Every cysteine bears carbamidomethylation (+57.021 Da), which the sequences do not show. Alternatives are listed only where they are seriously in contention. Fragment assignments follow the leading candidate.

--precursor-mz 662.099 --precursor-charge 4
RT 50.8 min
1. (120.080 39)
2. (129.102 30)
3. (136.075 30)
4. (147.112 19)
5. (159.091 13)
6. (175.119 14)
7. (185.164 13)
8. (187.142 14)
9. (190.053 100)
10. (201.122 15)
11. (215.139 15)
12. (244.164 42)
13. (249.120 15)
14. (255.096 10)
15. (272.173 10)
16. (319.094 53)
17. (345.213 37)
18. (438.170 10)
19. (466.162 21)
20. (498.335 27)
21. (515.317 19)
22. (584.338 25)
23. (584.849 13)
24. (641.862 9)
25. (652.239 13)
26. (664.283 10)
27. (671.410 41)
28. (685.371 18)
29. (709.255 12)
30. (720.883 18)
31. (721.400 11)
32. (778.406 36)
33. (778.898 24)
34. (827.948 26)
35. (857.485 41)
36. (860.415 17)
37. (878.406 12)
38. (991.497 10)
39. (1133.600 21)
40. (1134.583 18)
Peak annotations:
175.119  y1 +R
272.173  y2 +P
498.335  y4 +II
584.338  y10(2+)
641.862  y11(2+) +N[+0.9840]
685.371  y12(2+) +S
720.883  y13(2+) +A
778.406  y14(2+) +D
827.948  y15(2+) +V
664.283  b6
878.406  b8 +IT
991.497  b9 +I
860.415  b8-H2O
136.075  imm. Y
Leading candidate: EKGGYEITIVDASN[+0.9840]GREVIDIIPR
Est. probability: 90%
Lower-ranked matches: n/a
Molecular formula: C115H189N31O40; Theoretical neutral mass: 2644.3708 Da; Intensity explained: 29%; Backbone bonds with an ion: 11 of 23; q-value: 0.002

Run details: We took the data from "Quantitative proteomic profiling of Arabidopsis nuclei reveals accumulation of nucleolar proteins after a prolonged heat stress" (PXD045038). Biological source: Arabidopsis thaliana. Experimental condition: strain: Col-0; material: seedling nuclei; time: 15-day-old seedlings; medium: MS medium with 1% sucrose; extract: nuclear protein extract. The proteins were cleaved with trypsin. The data come from Q Exactive Plus.